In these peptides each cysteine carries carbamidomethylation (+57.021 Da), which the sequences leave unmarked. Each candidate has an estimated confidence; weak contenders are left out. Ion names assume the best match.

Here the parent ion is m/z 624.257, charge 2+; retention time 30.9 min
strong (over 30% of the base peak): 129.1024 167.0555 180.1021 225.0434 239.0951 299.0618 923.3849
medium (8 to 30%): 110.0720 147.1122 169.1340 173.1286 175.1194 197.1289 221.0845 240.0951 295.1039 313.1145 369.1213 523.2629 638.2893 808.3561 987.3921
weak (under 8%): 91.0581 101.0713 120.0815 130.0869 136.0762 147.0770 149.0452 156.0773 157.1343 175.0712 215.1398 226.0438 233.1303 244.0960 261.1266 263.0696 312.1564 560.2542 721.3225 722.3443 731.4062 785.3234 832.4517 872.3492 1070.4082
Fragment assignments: 120.0815: immonium F, 175.1194: y1+, 197.1289: b2-CH4SO+, 233.1303: a2+, 261.1266: b2+, 312.1564: b3-CH4SO+, 523.2629: y4+, 638.2893: y5+, 721.3225: y6-CH4SO+, 785.3234: y6+, 808.3561: y7-CH4SO+, 872.3492: y7+, 923.3849: y8-CH4SO+, 987.3921: y8+
Sequence: LM(ox)DSM(ox)DSFNR
Match confidence: highly likely
Mods: oxidation on M2 and oxidation on M5; Formula: C49H78N14O20S2; Backbone bonds with an ion: 6 of 9; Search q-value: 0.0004; Organism: Arabidopsis thaliana; Order not fixed by the main ion series: L1-M2, S7-N9

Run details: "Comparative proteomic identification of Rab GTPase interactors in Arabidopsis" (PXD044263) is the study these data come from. Source organism: Arabidopsis thaliana. Sample conditions: strain: Col-0; material: roots; treatment: naphthyl acetic acid; dose: 5 µM; time: 3 days after treatment (17 days growth); medium: 0.3x Murashige and Skoog, 1% sucrose, liquid; extract: anti-GFP co-immunoprecipitation of crosslinked microsomes. Digestion of the proteins employed trypsin. Data were collected on Q Exactive.